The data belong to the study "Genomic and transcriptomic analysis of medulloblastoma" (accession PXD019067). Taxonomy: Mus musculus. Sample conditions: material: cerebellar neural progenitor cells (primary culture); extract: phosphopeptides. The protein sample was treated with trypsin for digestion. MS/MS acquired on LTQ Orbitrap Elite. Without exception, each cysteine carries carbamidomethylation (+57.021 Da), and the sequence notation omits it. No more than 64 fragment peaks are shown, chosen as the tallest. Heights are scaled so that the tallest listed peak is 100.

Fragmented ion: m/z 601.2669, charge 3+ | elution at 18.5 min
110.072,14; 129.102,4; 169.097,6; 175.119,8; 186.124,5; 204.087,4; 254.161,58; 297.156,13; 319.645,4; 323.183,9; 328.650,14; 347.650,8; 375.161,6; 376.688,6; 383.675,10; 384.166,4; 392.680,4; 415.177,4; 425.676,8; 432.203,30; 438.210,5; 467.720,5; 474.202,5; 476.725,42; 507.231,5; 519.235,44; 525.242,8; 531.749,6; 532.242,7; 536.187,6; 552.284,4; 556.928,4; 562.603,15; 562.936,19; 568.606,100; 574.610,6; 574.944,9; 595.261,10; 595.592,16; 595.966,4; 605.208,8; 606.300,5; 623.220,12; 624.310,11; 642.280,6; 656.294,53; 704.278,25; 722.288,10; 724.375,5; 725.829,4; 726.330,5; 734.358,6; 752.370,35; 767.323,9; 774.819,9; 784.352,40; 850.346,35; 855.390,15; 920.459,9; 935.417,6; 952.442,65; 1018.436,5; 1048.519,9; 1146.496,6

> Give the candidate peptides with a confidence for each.
RPS[+79.9663]DSVQPAQHSPCR
Confidence in the match: firm, 99%

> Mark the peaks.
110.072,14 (H immonium); 129.102,4 (unknown); 169.097,6 (internal PA); 175.119,8 (y1); 186.124,5 (unknown); 204.087,4 (unknown); 254.161,58 (b2); 297.156,13 (internal QPA); 319.645,4 (y5-H2O^2); 323.183,9 (b3-H3PO4); 328.650,14 (y5^2); 347.650,8 (unknown); 375.161,6 (unknown); 376.688,6 (b7-H3PO4^2); 383.675,10 (y6-H2O^2); 384.166,4 (y6-NH3^2); 392.680,4 (y6^2); 415.177,4 (y3-NH3); 425.676,8 (b7^2); 432.203,30 (y3); 438.210,5 (b4-H3PO4); 467.720,5 (y8-H2O^2); 474.202,5 (b8^2); 476.725,42 (y8^2); 507.231,5 (unknown); 519.235,44 (y4); 525.242,8 (b5-H3PO4); 531.749,6 (y9-H2O^2); 532.242,7 (y9-NH3^2); 536.187,6 (b4); 552.284,4 (unknown); 556.928,4 (unknown); 562.603,15 (unknown); 562.936,19 (unknown); 568.606,100 (precursor-H3PO4^3); 574.610,6 (unknown); 574.944,9 (unknown); 595.261,10 (precursor-H2O^3); 595.592,16 (precursor-NH3^3); 595.966,4 (unknown); 605.208,8 (b5-H2O); 606.300,5 (unknown); 623.220,12 (b5); 624.310,11 (b6-H3PO4); 642.280,6 (b11^2); 656.294,53 (y5); 704.278,25 (b6-H2O); 722.288,10 (b6); 724.375,5 (unknown); 725.829,4 (y13-H3PO4^2); 726.330,5 (y13-H3PO4^2 13C); 734.358,6 (unknown); 752.370,35 (b7-H3PO4); 767.323,9 (y6-NH3); 774.819,9 (y13^2); 784.352,40 (y6); 850.346,35 (b7); 855.390,15 (y7); 920.459,9 (b9-H3PO4); 935.417,6 (y8-NH3); 952.442,65 (y8); 1018.436,5 (b9); 1048.519,9 (b10-H3PO4); 1146.496,6 (b10)